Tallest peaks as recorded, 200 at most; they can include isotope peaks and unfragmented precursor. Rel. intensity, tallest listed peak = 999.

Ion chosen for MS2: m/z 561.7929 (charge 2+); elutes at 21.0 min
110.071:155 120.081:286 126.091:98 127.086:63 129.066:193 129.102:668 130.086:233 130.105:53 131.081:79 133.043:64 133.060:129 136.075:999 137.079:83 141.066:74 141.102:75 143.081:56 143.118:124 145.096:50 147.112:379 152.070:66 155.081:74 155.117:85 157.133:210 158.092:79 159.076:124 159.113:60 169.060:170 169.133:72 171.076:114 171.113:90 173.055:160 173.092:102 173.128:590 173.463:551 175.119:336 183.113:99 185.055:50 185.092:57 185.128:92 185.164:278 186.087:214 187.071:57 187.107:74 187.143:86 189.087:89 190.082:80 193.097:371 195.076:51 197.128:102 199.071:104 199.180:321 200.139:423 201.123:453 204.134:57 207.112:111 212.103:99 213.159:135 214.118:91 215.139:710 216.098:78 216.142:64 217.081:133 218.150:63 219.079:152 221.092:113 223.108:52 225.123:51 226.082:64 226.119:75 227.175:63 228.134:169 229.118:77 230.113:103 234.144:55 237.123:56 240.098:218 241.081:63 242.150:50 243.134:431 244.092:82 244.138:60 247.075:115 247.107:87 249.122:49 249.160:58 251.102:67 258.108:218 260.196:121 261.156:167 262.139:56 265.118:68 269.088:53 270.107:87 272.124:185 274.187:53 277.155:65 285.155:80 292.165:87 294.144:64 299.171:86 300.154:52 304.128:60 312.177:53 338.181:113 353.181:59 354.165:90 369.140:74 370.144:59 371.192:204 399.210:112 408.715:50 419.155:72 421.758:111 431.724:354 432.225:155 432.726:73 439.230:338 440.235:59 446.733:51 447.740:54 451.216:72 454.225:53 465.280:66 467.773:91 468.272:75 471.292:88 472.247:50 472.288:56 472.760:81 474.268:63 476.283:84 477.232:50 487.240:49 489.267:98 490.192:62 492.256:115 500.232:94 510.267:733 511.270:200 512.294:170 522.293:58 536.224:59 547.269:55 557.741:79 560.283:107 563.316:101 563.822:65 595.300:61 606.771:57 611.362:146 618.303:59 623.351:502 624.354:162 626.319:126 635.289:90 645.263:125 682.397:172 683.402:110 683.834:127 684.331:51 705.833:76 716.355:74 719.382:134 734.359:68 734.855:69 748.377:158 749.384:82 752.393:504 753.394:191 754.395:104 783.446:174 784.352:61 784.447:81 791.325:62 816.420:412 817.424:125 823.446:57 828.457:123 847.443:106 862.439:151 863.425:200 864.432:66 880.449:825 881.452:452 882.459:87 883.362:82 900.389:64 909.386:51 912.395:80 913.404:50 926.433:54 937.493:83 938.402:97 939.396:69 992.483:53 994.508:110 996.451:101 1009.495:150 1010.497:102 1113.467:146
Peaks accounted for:
  136.08 immonium Y
  137.08 immonium Y isotope
  158.09 y1-NH3+
  175.12 y1+
  215.14 a2+
  216.14 a2+ isotope
  225.12 b2-H2O+
  243.13 b2+
  244.14 b2+ isotope
  312.18 y5++
  338.18 y2+
  353.18 b3-H2O+
  354.17 b3-NH3+
  371.19 b3+
  431.72 y7-H2O++
  432.23 y7-H2O++ isotope
  432.73 y7-H2O++ 2nd isotope
  439.23 y3+
  440.24 y3+ isotope
  492.26 y4-H2O+
  500.23 b4+
  510.27 y4+
  511.27 y4+ isotope
  623.35 y5+
  624.35 y5+ isotope
  752.39 y6+
  753.39 y6+ isotope
  754.40 y6+ 2nd isotope
  862.44 y7-H2O+
  863.43 y7-NH3+
  864.43 y7-NH3+ isotope
  880.45 y7+
  881.45 y7+ isotope
  882.46 y7+ 2nd isotope
  1009.50 y8+
  1010.50 y8+ isotope
Possible sequences:
- LEQEIATYR (99%)
Bond coverage: 8 of 8 | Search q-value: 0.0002

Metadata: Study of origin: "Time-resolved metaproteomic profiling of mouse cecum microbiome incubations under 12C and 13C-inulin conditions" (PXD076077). Enzyme used for proteolysis: trypsin. Note that the data were acquired on Orbitrap Fusion with HCD fragmentation.